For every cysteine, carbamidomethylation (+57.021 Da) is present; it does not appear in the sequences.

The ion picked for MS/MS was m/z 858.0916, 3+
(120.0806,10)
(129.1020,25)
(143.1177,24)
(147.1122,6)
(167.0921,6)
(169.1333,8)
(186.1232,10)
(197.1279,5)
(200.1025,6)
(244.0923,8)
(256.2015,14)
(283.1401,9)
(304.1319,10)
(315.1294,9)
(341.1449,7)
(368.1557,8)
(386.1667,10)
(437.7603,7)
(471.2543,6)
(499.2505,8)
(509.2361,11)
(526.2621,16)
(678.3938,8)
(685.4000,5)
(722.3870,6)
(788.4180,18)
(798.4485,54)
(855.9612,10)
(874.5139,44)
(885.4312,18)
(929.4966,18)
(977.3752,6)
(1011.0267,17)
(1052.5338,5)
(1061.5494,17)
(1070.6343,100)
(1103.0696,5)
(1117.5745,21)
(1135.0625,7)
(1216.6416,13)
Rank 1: VGM(ox)M(ox)TYFDPENGKPVPVTVVGFR
Confidence: 0.90
Other contenders: n/a
PTMs: oxidation on M3 and oxidation on M4
Elemental formula: C116H178N28O34S2
Calculated monoisotopic mass: 2571.2502 Da
Bonds covered: 10 of 22
Observed mass: 2571.253 Da
Order taken from the database: V1-M3, P9-E10, N11-K13, P14-V15, P16-V17, T18-R23
Peak annotations: 678.3938 (y6); 874.5139 (y8); 437.7603 (y8^2+); 1070.6343 (y10); 685.4000 (y13^2+); 798.4485 (y15^2+); 855.9612 (y16^2+); 929.4966 (y17^2+); 1011.0267 (y18^2+); 1061.5494 (y19^2+); 1135.0625 (y20^2+); 304.1319 (b3); 977.3752 (b8); 1103.0696 (y20-64^2+); 129.1020 (a2); 169.1333 (PV-28 internal); 186.1232 (GK internal); 197.1279 (PV internal); 244.0923 (EN internal); 341.1449 (PEN internal); 526.2621 (PENGK internal); 120.0806 (imm. F)

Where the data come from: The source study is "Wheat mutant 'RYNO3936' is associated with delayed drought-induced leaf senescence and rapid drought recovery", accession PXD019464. Taxon: Triticum aestivum. Conditions of this sample: material: leaf. The proteins had been digested by trypsin. Tandem mass spectra were obtained on Orbitrap Fusion.